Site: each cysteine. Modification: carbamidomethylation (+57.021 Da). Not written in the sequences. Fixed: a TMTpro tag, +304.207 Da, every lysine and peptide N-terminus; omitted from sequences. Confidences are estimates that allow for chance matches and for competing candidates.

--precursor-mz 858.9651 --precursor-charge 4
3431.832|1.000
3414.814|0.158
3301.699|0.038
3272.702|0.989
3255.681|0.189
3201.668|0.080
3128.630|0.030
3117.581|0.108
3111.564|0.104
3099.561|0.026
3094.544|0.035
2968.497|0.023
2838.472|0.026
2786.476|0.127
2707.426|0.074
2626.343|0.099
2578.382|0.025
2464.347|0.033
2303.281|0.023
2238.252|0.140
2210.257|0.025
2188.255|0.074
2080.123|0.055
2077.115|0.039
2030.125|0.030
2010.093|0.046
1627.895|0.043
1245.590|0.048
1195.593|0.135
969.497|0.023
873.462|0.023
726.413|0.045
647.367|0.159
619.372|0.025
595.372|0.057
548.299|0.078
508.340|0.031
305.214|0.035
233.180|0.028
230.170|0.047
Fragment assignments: 508.340 is y2 +GK; 595.372 is y3 +S; 726.413 is y4 +M; 969.497 is y6 +NE; 1195.593 is y8 +PE; 1627.895 is y9 +K; 2188.255 is y11 +QK; 2303.281 is y12 +D; 2786.476 is y16; 548.299 is b2 +NE; 647.367 is b3 +V; 873.462 is b5 +PE; 1245.590 is b8 +EQD; 2238.252 is b11 +QKK; 2464.347 is b13 +PE; 2578.382 is b14 +N; 2707.426 is b15 +E; 2838.472 is b16 +M; 619.372 is a3; 2210.257 is a11; 305.214 is whole tag
Assignment: NEVPEEQDQKKPENEMSGK
ID confidence: confident, 99%
Mods: only the fixed ones
Monoisotopic mass: 3431.8349 Da
Mass error: -1.0 ppm
Intensity explained: 29%
Cleavages seen: 12 of 18
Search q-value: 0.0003
Protein match: LIM and calponin homology domains 1 (Limch1, A0A8I5XVC5)
Protein positions: 1138-1156
Species: Rattus norvegicus
Precursor neutral mass: 3431.831 Da
Residues whose order the peaks leave open: N1-E2, P4-E5, E6-Q7, Q9-K10, P12-E13, G18-K19

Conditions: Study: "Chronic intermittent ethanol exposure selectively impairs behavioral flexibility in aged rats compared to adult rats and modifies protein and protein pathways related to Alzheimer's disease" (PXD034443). Sample from Rattus norvegicus. Sample conditions: material: hippocampus; time: aged (70 weeks old at start); tmt mix: ethanol gavage and water gavage rats; fraction: 18. Proteins were digested with trypsin. Data were collected on Q Exactive HF.